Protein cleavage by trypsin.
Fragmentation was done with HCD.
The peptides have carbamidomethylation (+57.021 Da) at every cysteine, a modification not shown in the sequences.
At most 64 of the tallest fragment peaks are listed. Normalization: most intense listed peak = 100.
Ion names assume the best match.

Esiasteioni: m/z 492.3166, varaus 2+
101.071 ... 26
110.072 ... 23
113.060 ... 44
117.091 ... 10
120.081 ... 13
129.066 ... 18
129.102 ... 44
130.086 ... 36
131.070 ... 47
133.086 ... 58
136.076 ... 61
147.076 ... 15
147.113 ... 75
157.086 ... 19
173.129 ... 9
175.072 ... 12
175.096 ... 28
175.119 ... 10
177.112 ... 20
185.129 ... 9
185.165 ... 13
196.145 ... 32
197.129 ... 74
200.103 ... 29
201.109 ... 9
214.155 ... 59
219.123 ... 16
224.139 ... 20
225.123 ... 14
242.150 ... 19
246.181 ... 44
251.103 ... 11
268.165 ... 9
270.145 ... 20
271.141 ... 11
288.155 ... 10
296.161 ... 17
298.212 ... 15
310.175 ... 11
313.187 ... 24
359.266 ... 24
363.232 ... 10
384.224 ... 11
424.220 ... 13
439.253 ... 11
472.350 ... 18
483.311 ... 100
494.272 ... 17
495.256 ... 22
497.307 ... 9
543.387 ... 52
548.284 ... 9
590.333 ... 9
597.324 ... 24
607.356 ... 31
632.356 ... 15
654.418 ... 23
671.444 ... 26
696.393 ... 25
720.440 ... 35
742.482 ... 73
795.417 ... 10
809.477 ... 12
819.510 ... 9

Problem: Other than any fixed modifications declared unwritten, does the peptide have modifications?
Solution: No, nothing to report.

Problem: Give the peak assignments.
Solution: y1 +K 147.113, y2 +V 246.181, y3 +L 359.266, y4 +L 472.350, y5 +A 543.387, y6 +Q 671.444, y7 +A 742.482, b2 +QL 242.150, b3 +A 313.187, y1-H2O 129.102, y1-NH3 130.086, y6-NH3 654.418, y7-NH3 2+ 363.232, b2-H2O 224.139, b2-NH3 225.123, b3-NH3 296.161, b4-NH3 424.220, b5-H2O 494.272, b5-NH3 495.256, b6-H2O 607.356, b7-H2O 720.440, b8-H2O 819.510, a1 101.071, a2 214.155, parent-H2O 2+ 483.311, internal LA 185.129, internal AQ 200.103, internal AQA 271.141, internal ALL 298.212, internal LAQA 384.224

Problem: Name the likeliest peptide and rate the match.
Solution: QLAQALLVK
Certainty: 0.99
Could also be: none in contention

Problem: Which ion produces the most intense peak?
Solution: That's parent-H2O 2+ at m/z 483.311, in other words the whole peptide after loss of water.